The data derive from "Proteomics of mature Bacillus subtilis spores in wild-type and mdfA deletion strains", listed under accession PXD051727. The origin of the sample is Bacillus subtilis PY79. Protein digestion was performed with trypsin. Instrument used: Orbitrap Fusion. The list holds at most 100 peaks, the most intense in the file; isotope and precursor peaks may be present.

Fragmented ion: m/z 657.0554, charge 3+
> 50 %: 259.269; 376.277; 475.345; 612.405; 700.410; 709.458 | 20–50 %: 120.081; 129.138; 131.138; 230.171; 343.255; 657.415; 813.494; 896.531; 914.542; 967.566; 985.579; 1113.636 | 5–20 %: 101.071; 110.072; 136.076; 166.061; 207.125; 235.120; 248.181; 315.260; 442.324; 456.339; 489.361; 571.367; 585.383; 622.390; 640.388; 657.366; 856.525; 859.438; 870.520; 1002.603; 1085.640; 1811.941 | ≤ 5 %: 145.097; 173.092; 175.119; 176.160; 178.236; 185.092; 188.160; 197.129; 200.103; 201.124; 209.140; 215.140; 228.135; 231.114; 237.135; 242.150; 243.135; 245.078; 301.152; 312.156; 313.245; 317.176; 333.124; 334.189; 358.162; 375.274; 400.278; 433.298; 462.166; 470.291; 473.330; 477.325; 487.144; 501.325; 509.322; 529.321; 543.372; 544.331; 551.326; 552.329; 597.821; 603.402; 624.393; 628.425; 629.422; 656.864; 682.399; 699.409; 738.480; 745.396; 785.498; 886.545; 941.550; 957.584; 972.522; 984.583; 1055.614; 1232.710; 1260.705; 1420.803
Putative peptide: [TMT6plex]-IIEDITAQFPHVK[TMT6plex]
Match confidence: 0.99
Mods: a TMT 6/10/11-plex tag on the N-terminus and a TMT 6/10/11-plex tag on K13
Formula: C86[13C]8H151N19[15N]2O24
Precursor error: -0.3 ppm
Share of listed intensity explained: 74%
Cleavages seen: 12 of 12
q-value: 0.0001
Protein match: 23S rRNA (uracil-C(5))-methyltransferase RlmCD (rlmCD, O31503)
Protein positions: 232-244
Taxon: Bacillus subtilis
Neutral mass: 1968.144 Da
Order taken from the database: none
Annotated peaks: 101.071 -> Imm-Q, 110.072 -> Imm-H, 120.081 -> Imm-F, 129.138 -> reporter ion, 131.138 -> reporter ion, 145.097 -> TA-CO internal, 173.092 -> TA internal, 197.129 -> IT-H2O internal, 200.103 -> AQ internal, 207.125 -> PH-CO internal, 209.140 -> HV-CO internal, 215.140 -> IT internal, 230.171 -> cleaved tag, 235.120 -> PH internal, 237.135 -> HV internal, 243.135 -> IE internal, 245.078 -> ED internal, 301.152 -> TAQ internal, 315.260 -> a1, 334.189 -> PHV internal, 343.255 -> b1, 358.162 -> IED internal, 376.277 -> y1, 456.339 -> b2, 475.345 -> y2, 585.383 -> b3, 612.405 -> y3, 682.399 -> b4-H2O, 700.410 -> b4, 709.458 -> y4, 785.498 -> a5, 813.494 -> b5, 856.525 -> y5, 886.545 -> a6, 896.531 -> b6-H2O, 914.542 -> b6, 957.584 -> a7, 967.566 -> b7-H2O, 984.583 -> y6, 985.579 -> b7, 1055.614 -> y7, 1085.640 -> a8, 1113.636 -> b8, 1232.710 -> a9, 1260.705 -> b9